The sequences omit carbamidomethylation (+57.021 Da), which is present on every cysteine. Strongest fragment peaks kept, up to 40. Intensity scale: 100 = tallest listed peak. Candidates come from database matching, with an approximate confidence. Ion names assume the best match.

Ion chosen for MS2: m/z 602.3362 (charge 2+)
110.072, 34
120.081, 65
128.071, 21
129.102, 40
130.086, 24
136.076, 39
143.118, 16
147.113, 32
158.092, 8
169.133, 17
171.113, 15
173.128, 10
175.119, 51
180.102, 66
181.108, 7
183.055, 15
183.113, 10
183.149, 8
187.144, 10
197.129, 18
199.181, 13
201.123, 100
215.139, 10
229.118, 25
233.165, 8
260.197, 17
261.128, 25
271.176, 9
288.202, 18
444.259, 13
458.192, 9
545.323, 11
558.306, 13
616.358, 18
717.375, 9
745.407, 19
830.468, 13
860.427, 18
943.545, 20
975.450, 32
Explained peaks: y1 +K (147.113), y2 +L (260.197), y6 (717.375), y7 +L (830.468), y8 +L (943.545), b2 +LM[Oxidation] (261.128), y1-H2O (129.102), y1-NH3 (130.086), b2-CH4SO (197.129)
Possible identities:
  LM[Oxidation]LLDDNLLK - very strong, 99%
Precursor error: -0.2 ppm
Observed mass: 1202.658 Da
Residues whose order the peaks leave open: L1-M2, D5-L8

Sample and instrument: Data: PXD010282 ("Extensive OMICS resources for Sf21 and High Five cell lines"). The study's record names Spodoptera frugiperda and Trichoplusia ni. Conditions of this sample: strain: Sf21; material: cells; extract: tryptic peptides, high pH reversed-phase prefractionated; method: MaxQuant Andromeda peak list, HCD FTMS. The proteins underwent trypsin digestion. Charge deconvolution was applied to those fragments whose charge was readable.